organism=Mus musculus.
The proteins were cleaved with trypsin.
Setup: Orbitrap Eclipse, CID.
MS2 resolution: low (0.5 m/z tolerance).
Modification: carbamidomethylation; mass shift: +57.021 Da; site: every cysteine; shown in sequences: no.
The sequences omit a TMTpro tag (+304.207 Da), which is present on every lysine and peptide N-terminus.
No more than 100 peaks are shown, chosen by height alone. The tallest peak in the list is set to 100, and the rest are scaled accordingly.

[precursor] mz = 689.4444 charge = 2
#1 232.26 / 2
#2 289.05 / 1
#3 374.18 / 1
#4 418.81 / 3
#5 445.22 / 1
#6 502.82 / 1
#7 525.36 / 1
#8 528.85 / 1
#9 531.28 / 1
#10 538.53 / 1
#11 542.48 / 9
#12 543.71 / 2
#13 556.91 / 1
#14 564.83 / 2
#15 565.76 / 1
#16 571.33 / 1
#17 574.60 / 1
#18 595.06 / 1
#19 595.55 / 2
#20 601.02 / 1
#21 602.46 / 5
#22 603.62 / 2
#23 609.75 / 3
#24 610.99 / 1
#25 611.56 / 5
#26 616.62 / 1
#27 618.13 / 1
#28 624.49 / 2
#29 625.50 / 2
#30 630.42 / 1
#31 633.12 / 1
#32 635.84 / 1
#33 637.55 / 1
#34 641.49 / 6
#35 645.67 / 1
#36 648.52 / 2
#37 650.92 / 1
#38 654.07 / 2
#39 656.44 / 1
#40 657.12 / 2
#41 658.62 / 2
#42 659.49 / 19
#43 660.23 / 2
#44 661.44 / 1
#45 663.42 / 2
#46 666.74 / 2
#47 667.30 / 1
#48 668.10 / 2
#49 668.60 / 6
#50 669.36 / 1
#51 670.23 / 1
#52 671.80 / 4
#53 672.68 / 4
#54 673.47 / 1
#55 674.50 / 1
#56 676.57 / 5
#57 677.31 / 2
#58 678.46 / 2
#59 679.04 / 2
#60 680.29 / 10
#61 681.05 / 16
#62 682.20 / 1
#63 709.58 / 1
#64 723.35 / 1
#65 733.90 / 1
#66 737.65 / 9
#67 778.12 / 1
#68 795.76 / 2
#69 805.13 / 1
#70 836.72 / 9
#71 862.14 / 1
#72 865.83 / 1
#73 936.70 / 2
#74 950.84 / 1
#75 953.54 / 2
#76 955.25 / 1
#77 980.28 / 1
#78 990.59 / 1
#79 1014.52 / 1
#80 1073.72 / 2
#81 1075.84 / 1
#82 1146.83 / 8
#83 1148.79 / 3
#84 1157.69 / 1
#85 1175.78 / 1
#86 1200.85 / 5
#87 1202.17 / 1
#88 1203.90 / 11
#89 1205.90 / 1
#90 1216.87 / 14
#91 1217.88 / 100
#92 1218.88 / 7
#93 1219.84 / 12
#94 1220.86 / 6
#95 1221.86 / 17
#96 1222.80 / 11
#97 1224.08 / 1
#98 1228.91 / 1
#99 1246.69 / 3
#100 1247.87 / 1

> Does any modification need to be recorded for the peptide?
The answer is no.

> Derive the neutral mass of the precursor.
1376.874 Da, found by subtracting 1.00728 from the m/z and multiplying the difference by 2.

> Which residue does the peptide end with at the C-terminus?
R (arginine).

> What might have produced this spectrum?
KVPAAQR [high, 90%]

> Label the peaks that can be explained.
542.48 y5 | 602.46 b6^2 | 641.49 y6 | 680.29 p-H2O^2 | 737.65 b1 | 836.72 b2 | 1203.90 b6

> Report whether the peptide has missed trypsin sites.
Missed after K1; count 1.